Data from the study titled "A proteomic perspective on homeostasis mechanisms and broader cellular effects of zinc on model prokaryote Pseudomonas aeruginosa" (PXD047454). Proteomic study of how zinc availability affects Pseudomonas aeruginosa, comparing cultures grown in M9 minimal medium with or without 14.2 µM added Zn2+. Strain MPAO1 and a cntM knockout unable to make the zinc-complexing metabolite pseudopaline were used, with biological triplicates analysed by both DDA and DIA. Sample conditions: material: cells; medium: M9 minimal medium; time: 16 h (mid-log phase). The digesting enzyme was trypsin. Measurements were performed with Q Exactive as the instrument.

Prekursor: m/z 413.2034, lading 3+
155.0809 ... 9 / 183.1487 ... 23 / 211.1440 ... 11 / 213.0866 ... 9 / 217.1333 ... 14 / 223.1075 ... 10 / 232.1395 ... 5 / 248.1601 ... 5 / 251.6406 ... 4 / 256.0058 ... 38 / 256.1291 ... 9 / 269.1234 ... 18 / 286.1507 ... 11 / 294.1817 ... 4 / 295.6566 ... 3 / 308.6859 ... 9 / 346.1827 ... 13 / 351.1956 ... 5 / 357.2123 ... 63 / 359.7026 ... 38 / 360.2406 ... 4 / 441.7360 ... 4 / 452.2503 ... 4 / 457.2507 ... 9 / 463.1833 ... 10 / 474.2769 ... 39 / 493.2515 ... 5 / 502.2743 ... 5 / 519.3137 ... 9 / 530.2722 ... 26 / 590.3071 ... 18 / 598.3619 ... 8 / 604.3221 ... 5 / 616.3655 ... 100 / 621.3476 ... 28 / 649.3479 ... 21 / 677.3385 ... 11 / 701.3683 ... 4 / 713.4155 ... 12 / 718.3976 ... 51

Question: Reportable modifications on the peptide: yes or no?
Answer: The answer is no.

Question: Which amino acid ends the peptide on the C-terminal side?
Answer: Residue: lysine (K).

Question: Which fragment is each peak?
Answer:
m/z 474.2769: y(4)
m/z 621.3476: y(5) +F
m/z 718.3976: y(6) +P
m/z 359.7026: y(6)^2
m/z 155.0809: b(2) +GP
m/z 457.2507: y(4)-NH3
m/z 604.3221: y(5)-NH3
m/z 701.3683: y(6)-NH3
m/z 463.1833: int(PDSY)

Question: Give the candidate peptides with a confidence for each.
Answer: GPDSYPFNGRK, probability 99%

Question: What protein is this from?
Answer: Probable glyceraldehyde-3-phosphate dehydrogenase (PA2323, Q9I1F5), residues 479 to 489.

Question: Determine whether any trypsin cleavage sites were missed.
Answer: 1 found, after R10.